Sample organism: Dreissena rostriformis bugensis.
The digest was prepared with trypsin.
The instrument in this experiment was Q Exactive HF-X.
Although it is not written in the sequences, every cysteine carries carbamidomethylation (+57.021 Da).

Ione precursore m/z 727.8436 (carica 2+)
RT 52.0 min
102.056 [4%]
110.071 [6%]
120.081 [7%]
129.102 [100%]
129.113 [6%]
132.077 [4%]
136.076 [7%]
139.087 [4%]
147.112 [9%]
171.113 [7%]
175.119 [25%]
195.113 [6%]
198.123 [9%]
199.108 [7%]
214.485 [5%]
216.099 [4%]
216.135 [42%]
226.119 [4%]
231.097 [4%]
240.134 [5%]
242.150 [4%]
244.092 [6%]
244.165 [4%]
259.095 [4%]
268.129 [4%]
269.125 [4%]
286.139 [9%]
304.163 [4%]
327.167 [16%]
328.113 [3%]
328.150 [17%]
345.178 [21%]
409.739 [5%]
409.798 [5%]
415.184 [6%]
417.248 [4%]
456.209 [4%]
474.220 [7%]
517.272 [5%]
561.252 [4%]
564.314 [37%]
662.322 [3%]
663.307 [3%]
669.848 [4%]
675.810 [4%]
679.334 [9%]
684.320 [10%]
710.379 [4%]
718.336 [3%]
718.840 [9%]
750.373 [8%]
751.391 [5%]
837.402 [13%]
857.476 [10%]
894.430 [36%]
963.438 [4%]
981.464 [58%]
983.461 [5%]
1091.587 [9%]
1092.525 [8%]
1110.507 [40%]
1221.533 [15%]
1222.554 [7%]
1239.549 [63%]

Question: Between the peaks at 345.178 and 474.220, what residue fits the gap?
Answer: A difference of 129.042 is observed; it matches glutamate (E), residue mass 129.043.

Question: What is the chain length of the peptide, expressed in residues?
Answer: Number of residues: 13.

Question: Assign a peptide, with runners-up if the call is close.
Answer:
1. SKEESGSADFLER - confident

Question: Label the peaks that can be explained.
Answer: 102.056 = imm(E), 120.081 = imm(F), 129.113 = imm(R), 175.119 = y1+, 198.123 = b2-H2O+, 199.108 = b2-NH3+, 216.099 = int. GSA, 216.135 = b2+, 231.097 = int. EE-CO, 259.095 = int. EE, 304.163 = y2+, 327.167 = b3-H2O+, 328.150 = b3-NH3+, 345.178 = b3+, 417.248 = y3+, 456.209 = b4-H2O+, 474.220 = b4+, 561.252 = b5+, 564.314 = y4+, 675.810 = y12-NH3++, 679.334 = y5+, 684.320 = y12++, 718.840 = p-H2O++, 750.373 = y6+, 894.430 = y8+, 981.464 = y9+, 1110.507 = y10+, 1221.533 = y11-H2O+, 1239.549 = y11+

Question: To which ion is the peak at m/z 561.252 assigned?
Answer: Peak m/z 561.252 -> b5+: the first 5 residues (SKEES), charge 1+.

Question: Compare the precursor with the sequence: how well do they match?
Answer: The error is +2.8 ppm relative to the theoretical m/z of 727.8415.